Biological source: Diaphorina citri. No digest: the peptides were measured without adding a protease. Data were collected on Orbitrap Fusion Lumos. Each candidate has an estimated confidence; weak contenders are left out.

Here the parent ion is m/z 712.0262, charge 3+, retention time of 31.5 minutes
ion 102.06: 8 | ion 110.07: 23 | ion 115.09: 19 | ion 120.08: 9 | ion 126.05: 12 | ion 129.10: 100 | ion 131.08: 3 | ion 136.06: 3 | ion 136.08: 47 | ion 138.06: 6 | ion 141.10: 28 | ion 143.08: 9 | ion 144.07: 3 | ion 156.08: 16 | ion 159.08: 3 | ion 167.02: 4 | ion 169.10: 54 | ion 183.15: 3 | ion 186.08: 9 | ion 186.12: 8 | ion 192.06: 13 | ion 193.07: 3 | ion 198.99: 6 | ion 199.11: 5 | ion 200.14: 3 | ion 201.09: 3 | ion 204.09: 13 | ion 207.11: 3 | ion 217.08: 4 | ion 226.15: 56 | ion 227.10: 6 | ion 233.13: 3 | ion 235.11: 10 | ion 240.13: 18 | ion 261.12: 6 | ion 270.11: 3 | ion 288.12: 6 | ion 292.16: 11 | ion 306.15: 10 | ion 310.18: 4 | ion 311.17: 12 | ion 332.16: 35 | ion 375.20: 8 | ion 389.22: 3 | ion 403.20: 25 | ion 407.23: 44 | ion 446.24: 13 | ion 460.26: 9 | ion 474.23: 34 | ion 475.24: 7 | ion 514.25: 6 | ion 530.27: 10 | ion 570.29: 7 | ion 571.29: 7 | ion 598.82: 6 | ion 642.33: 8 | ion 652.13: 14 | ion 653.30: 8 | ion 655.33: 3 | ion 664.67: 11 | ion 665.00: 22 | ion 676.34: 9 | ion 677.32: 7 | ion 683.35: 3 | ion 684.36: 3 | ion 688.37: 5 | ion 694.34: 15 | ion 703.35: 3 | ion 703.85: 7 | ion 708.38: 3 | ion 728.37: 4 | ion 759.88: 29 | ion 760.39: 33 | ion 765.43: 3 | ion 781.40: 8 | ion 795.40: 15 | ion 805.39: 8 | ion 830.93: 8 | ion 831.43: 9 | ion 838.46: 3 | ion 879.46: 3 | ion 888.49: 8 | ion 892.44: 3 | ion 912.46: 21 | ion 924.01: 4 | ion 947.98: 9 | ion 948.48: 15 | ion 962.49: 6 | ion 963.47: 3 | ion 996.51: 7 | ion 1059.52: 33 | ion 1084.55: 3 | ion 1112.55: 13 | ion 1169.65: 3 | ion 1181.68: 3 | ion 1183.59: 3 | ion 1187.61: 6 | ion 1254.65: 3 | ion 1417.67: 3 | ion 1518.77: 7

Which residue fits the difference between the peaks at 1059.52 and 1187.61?
The separation is 128.09, consistent with lysine (K) at residue mass 128.09.

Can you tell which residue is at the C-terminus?
Y = tyrosine.

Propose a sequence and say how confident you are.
{"AAPAYAAPAYKPAYSAYPKY": "99%"}

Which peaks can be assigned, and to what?
y2 at 310.18, y3 at 407.23, y4 at 570.29, y6 at 728.37, y9 at 1059.52, y9++ at 530.27, y10 at 1187.61, y13 at 1518.77, y13++ at 759.88, y14++ at 795.40, y15++ at 830.93, y16++ at 912.46, y17++ at 947.98, y18++ at 996.51, y18+++ at 664.67, b2 at 143.08, b3 at 240.13, b4 at 311.17, b5 at 474.23, b14++ at 703.85, y2-H2O at 292.16, y3-H2O at 389.22, a2 at 115.09, int(AYA) at 306.15, int(PAY) at 332.16, int(APAY) at 403.20, int(PAYK) at 460.26, int(PAYAAP) at 571.29, imm Y at 136.08, y18+++ M+1 at 665.00, y13++ M+1 at 760.39, y15++ M+1 at 831.43, y17++ M+1 at 948.48